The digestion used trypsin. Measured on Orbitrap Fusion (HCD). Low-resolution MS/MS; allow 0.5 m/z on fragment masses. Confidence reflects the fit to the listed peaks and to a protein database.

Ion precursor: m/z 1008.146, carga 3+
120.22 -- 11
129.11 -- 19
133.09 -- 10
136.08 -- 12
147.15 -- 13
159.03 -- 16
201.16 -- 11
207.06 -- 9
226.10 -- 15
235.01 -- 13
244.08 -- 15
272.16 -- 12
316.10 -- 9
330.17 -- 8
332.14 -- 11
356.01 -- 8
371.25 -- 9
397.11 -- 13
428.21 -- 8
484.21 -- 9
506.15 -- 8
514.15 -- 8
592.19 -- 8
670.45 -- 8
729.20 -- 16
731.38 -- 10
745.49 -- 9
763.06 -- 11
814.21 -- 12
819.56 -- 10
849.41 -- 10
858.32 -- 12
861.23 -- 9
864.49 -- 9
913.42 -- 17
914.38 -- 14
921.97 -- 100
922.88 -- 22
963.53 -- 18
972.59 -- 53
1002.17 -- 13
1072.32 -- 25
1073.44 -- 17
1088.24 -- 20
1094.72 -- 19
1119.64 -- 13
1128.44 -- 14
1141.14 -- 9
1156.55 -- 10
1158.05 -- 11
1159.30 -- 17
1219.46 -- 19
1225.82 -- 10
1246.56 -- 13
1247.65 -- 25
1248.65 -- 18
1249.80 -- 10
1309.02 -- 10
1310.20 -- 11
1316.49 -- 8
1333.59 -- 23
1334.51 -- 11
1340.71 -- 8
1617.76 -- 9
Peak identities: 147.15 (y1), 332.14 (y3), 592.19 (y5), 729.20 (y6), 858.32 (y7), 1072.32 (y9), 1219.46 (y10), 1333.59 (y11), 1617.76 (y14), 921.97 (y16++), 972.59 (y17++), 1094.72 (y19++), 1159.30 (y20++), 235.01 (b2), 506.15 (b5), 864.49 (y15-H2O++), 963.53 (y17-H2O++), 316.10 (b3-H2O), 207.06 (a2), 1316.49 (y23++ or y11-NH3), 1002.17 (prec-H2O+++), 1073.44 (y9 isotope), 1334.51 (y11 isotope)
Putative peptide: FSVGDSLELMTPQGNINFTLEHMENAK (near certain, 99%)
Modified residues: none
Elemental formula: C131H204N34O44S2
Calculated monoisotopic mass: 3021.4212 Da
Intensity explained: 47%
Bonds covered: 15 of 26
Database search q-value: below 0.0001
Residues whose order the peaks leave open: F1-S2, V3-D5, S6-L7, L9-M10, P12-Q13, G14-I16, T19-L20, M23-E24, N25-A26